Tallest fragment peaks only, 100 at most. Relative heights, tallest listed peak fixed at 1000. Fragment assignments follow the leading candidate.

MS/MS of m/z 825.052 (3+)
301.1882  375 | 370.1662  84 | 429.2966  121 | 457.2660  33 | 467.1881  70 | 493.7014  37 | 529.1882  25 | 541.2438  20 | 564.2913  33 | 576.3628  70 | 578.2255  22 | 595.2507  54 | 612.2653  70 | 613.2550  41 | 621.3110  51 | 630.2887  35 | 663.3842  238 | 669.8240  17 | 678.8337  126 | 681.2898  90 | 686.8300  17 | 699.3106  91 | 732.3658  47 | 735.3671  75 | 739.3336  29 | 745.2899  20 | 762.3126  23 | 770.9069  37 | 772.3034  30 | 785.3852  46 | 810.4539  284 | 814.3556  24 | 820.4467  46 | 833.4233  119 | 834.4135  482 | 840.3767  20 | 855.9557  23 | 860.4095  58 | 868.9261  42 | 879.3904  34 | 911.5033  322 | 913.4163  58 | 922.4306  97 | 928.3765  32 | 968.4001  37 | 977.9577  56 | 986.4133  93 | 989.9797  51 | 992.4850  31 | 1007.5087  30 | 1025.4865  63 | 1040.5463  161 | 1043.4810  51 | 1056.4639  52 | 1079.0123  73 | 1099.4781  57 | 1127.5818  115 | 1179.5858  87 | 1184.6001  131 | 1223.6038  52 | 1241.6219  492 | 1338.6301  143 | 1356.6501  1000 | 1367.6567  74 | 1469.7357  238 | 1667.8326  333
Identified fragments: [(301.1882, "y3"), (663.3842, "y6"), (810.4539, "y7"), (911.5033, "y8"), (1040.5463, "y9"), (1127.5818, "y10"), (564.2913, "y10^2+"), (1184.6001, "y11"), (1241.6219, "y12"), (621.3110, "y12^2+"), (1356.6501, "y13"), (678.8337, "y13^2+"), (1469.7357, "y14"), (735.3671, "y14^2+"), (922.4306, "y17^2+"), (1043.4810, "y19^2+"), (1079.0123, "y20^2+"), (630.2887, "b7"), (1223.6038, "y12-H2O"), (1338.6301, "y13-H2O"), (669.8240, "y13-H2O^2+"), (833.4233, "y16-H2O^2+"), (913.4163, "y17-H2O^2+"), (977.9577, "y18-NH3^2+"), (613.2550, "b7-NH3"), (772.3034, "b8-H2O"), (986.4133, "b10-H2O"), (1099.4781, "b11-H2O")]
Best match: GTGTANQC[Carbamidomethyl]P[Oxidation]TIDGGSETFSFKPGK, 70%

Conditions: Source species: Arabidopsis thaliana. Protease: trypsin. The experiment used Q Exactive as its mass spectrometer.